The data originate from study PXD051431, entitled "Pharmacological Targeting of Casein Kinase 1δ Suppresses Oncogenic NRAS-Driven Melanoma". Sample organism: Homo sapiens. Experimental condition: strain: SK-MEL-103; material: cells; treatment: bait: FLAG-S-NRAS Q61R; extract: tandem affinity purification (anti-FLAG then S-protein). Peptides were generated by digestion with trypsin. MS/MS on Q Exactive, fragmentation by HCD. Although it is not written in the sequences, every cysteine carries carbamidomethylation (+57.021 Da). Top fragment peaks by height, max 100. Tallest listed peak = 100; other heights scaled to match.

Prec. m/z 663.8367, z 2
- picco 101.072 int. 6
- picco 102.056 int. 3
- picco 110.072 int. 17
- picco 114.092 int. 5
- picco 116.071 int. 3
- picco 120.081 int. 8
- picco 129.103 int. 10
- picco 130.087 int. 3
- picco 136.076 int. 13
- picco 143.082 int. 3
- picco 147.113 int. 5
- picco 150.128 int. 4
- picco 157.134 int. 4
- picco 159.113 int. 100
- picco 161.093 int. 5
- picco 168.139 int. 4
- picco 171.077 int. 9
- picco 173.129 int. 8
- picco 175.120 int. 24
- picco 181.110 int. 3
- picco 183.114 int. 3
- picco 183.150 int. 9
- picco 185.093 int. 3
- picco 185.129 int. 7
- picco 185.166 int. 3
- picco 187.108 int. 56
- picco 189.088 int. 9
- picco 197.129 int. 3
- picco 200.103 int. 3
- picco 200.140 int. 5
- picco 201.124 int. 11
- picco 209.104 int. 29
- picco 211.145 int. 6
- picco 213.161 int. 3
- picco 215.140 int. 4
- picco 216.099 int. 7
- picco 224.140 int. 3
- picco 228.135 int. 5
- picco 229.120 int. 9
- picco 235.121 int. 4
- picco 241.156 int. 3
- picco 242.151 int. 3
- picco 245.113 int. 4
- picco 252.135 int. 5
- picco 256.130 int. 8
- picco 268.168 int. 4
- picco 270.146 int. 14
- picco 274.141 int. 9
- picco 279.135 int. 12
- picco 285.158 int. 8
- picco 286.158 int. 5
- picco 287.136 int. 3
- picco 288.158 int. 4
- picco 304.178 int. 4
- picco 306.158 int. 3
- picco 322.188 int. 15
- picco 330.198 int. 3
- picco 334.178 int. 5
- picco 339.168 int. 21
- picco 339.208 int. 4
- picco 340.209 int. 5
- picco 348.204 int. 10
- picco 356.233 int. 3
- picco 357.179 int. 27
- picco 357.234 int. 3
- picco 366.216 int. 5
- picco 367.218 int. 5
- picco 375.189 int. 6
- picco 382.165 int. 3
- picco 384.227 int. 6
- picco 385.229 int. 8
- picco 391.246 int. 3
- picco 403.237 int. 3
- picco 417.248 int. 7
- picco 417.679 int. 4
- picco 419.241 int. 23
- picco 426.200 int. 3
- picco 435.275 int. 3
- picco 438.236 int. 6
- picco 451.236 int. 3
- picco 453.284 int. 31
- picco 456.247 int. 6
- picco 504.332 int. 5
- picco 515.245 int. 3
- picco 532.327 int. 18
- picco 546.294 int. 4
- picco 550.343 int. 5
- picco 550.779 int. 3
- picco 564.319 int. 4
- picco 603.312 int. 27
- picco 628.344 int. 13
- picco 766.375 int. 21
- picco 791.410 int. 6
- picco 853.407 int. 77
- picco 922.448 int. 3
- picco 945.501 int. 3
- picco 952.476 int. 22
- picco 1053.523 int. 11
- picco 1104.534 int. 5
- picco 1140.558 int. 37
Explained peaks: 175.12 (y1+), 417.25 (y3+), 546.29 (y4+), 603.31 (y5+), 766.38 (y6+), 853.41 (y7+), 952.48 (y8+), 1053.52 (y9+), 1140.56 (y10+), 187.11 (b2+), 274.14 (b3+), 375.19 (b4+), 287.14 (y2-NH3+), 256.13 (b3-H2O+), 357.18 (b4-H2O+), 456.25 (b5-H2O+), 159.11 (a2+), 161.09 (internal ST-CO), 171.08 (internal ST-H2O), 173.13 (internal TV-CO), 183.11 (internal TV-H2O), 189.09 (internal ST), 201.12 (internal TV), 270.15 (internal VST-H2O), 288.16 (internal VST), 102.06 (immonium E), 136.08 (immonium Y)
Best candidate: SVSTVSYGELER, probability 99%
Mods: none | Molecular formula: C56H91N15O22 | Error: +9.4 ppm | Matched intensity: 52% | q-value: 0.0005 | Species: Homo sapiens